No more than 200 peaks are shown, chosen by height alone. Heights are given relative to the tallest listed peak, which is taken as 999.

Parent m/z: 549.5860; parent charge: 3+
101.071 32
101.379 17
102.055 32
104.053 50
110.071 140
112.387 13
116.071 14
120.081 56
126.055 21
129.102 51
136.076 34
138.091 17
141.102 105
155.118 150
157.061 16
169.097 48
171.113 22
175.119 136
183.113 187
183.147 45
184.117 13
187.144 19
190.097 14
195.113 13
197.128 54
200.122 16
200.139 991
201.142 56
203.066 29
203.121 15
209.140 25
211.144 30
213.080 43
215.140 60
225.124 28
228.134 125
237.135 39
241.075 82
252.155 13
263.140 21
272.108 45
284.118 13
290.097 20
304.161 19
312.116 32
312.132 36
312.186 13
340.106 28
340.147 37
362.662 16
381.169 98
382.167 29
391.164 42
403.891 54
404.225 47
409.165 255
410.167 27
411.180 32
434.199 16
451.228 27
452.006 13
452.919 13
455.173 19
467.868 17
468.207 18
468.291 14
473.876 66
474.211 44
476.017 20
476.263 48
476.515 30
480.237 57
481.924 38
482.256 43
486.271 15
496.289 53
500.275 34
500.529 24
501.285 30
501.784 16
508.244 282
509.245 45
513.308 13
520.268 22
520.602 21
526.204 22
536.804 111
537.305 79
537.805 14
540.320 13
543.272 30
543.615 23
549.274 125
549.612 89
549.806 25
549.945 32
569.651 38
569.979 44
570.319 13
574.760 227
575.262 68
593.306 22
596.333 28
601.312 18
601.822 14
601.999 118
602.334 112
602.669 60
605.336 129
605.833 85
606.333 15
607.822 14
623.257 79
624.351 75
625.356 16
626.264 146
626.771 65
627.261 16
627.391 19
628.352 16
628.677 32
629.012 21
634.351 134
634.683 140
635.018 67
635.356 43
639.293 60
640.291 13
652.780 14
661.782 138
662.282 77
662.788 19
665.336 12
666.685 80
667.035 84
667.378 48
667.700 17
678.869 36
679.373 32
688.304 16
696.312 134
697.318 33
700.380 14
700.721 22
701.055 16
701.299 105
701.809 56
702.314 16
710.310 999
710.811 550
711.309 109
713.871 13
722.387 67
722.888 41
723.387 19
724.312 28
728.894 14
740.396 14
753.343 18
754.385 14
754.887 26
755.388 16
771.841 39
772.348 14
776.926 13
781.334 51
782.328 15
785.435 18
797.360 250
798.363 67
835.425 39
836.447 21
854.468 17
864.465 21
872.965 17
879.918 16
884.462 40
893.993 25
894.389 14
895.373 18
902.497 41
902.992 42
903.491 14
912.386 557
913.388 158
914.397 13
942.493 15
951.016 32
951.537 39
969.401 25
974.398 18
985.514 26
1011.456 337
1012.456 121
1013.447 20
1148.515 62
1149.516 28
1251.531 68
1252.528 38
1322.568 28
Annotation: 175.12 y1 +R, 304.16 y2 +E, 451.23 y3 +F, 639.29 y5 +MG, 696.31 y6 +G, 797.36 y7 +T, 912.39 y8 +D, 1011.46 y9 +V, 1148.52 y10 +H, 574.76 y10 2+, 1251.53 y11 +C, 626.26 y11 2+, 1322.57 y12 +A, 661.78 y12 2+, 710.31 y13 2+ +P, 473.88 y13 3+, 228.13 b2 +NL, 434.20 y3-NH3, 340.15 y6-NH3 2+, 652.78 y12-H2O 2+, 701.30 y13-H2O 2+, 200.14 a2, 141.10 internal PA-CO, 169.10 internal PA, 183.15 internal LP-CO, 209.14 internal HV-CO, 211.14 internal LP, 213.08 internal CH-CO, 237.14 internal HV, 241.08 internal CH, 272.11 internal PAC, 409.17 internal PACH, 411.18 internal ACHV, 455.17 internal CHVD, 623.26 internal PACHVD, 102.06 imm. E, 104.05 imm. M, 110.07 imm. H, 120.08 imm. F, 201.14 a2 13C, 410.17 internal PACH 13C, 474.21 y13 3+ 13C, 575.26 y10 2+ 13C, 626.77 y11 2+ 13C, 640.29 y5 13C, 662.28 y12 2+ 13C, 662.79 y12 2+ 13C2, 697.32 y6 13C, 710.81 y13 2+ 13C, 711.31 y13 2+ 13C2, 798.36 y7 13C, 913.39 y8 13C, 914.40 y8 13C2, 1012.46 y9 13C, 1149.52 y10 13C, 1252.53 y11 13C
Peptide: NLPACHVDTGMGFER
Assignment confidence: 0.99
Competing matches: none in contention
Mods: none
Chemical formula: C69H107N21O22S2
Monoisotopic mass: 1645.7341 Da
Error: +1.3 ppm
Explained intensity: 57%
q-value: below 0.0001
Protein match: Alanine--tRNA ligase (alaS, B2UKT4)
Taxon: Akkermansia muciniphila
Residues the ladder does not order: N1-L2, M11-G12

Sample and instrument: Source species: Akkermansia muciniphila ATCC BAA-835. Proteins were subjected to digestion with trypsin. Measured on Orbitrap Exploris 480 (HCD).